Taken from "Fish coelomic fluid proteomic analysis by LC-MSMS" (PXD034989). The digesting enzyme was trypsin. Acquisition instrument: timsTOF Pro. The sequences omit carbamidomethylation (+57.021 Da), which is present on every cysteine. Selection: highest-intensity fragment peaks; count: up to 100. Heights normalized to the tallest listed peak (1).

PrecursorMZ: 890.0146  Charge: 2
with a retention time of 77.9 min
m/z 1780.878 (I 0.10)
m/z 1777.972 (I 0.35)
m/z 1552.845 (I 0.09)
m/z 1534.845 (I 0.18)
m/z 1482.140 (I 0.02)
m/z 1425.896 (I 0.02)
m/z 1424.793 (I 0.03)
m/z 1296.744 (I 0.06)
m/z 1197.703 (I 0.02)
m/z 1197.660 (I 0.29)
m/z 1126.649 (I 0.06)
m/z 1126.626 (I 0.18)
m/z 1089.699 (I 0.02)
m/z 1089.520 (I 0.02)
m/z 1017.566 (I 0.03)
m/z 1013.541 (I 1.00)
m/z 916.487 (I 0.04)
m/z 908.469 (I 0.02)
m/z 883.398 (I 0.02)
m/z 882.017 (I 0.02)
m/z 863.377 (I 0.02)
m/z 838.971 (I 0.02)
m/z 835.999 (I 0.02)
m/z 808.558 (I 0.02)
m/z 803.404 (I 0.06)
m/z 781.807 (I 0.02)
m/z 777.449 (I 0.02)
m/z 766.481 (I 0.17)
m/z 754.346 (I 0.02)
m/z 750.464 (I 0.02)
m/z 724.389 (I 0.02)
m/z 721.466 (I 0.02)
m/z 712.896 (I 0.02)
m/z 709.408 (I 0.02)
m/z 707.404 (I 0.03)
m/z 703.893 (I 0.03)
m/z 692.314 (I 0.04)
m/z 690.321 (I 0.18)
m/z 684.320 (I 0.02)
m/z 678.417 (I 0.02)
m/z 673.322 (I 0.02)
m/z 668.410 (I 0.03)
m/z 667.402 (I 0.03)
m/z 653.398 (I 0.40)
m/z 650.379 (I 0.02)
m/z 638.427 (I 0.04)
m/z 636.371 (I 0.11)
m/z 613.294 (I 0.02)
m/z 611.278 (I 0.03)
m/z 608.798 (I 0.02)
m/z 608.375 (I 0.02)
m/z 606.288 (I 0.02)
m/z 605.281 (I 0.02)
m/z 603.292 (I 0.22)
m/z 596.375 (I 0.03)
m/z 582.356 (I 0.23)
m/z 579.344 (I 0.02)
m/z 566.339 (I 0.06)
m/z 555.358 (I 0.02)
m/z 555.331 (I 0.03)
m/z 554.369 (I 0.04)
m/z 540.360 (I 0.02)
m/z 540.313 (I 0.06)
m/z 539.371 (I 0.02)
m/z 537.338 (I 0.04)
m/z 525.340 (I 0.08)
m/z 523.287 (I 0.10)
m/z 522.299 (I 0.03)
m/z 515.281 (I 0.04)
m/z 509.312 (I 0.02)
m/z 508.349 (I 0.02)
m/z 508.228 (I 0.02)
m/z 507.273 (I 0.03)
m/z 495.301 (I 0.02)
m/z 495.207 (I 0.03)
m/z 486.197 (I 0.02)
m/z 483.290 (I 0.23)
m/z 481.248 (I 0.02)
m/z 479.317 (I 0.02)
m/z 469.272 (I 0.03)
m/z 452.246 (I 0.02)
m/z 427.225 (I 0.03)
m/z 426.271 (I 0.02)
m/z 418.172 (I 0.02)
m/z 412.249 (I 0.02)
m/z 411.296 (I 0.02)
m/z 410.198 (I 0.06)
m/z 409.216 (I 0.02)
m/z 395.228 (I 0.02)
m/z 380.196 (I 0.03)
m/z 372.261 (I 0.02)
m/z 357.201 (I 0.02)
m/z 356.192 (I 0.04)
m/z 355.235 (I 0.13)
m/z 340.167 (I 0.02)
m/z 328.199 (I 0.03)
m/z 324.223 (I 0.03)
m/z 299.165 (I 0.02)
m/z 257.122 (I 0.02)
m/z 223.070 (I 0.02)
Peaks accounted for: y5 603.29 | y6 690.32 | y7 803.40 | y8 916.49 | y9 1013.54 | y9 2+ 507.27 | y10 1126.63 | y11 1197.66 | y13 1424.79 | y13 2+ 712.90 | y14 1552.85 | b3 355.24 | b4 483.29 | b5 582.36 | b6 653.40 | b7 766.48 | b10 1089.70 | y3-NH3 418.17 | y13-H2O 2+ 703.89 | y14-H2O 1534.85 | b6-NH3 636.37 | QQ internal 257.12 | QQV internal 356.19 | QQVA internal 427.23 | LQQV internal 469.27 | PLLSPA internal 579.34
Rank 1: ILQQVALPLLSPAQCK
Match confidence: 99%
Bonds covered: 10 of 15
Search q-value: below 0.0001
Neutral mass: 1778.015 Da
Residues whose order the peaks leave open: P12-K16